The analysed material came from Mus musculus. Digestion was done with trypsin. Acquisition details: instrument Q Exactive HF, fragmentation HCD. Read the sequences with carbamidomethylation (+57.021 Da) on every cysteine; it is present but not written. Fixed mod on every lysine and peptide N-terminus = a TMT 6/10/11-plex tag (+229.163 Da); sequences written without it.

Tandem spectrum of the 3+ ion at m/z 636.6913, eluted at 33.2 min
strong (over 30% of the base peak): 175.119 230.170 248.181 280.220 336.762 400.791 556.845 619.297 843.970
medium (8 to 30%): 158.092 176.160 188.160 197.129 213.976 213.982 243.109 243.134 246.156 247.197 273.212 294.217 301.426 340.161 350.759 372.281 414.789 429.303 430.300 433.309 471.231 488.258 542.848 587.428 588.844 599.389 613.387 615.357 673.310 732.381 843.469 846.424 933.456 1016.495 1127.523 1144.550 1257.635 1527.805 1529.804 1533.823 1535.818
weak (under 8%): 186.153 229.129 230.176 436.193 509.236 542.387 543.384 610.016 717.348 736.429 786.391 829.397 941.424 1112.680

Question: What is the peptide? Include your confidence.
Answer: KIQM[Oxidation]SNLMNQAR (0.99)

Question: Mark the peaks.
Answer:
* 230.170 = intact tag
* 175.119 = y(1)
* 619.297 = y(5)
* 1016.495 = y(9)-64
* 294.217 = b(1)^2
* 846.424 = y(7)
* 933.456 = y(8)
* 414.789 = b(3)^2
* 158.092 = y(1)-17
* 1257.635 = y(11)-64
* 615.357 = prec-64^3
* 488.258 = y(4)
* 1144.550 = y(10)-64
* 587.428 = b(1)
* 350.759 = b(2)^2
* 471.231 = y(4)-17
* 246.156 = y(2)
* 732.381 = y(6)
* 588.844 = b(6)^2
* 829.397 = y(7)-17
* 229.129 = y(2)-17
* 1112.680 = b(6)-64

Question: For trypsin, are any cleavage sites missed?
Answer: 1, C-terminal to K1.

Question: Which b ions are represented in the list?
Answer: b1, b2, b3 and b6.

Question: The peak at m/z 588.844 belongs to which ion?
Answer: The ion observed at m/z 588.844 is b(6)^2. It represents the first 6 residues (KIQMSN), charge 2+.

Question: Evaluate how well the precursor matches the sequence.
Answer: The mass error is +1.8 ppm, as the calculated m/z is 636.6902.